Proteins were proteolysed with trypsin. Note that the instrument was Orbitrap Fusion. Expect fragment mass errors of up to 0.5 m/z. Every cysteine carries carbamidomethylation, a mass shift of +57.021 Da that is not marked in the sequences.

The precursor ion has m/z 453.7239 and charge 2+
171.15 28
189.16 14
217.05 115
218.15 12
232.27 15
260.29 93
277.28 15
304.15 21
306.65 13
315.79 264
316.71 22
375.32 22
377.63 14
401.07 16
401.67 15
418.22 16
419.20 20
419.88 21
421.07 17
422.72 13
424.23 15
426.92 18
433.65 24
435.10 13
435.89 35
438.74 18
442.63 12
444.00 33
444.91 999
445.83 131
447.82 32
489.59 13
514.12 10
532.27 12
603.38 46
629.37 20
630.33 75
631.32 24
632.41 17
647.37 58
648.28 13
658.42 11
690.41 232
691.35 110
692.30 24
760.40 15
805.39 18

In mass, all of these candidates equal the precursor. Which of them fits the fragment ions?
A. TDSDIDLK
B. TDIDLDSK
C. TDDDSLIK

Option A: TDSDIDLK. How many b and y ions does each candidate match? 11 for A, 5 for B and 6 for C.

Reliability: 99%
Explained peaks: y2 260.29, y3 375.32, y5 603.38, y6 690.41, b2 217.05, b3 304.15, b6 647.37, p-H2O 2+ 444.91, b6 iso1 648.28, y6 iso1 691.35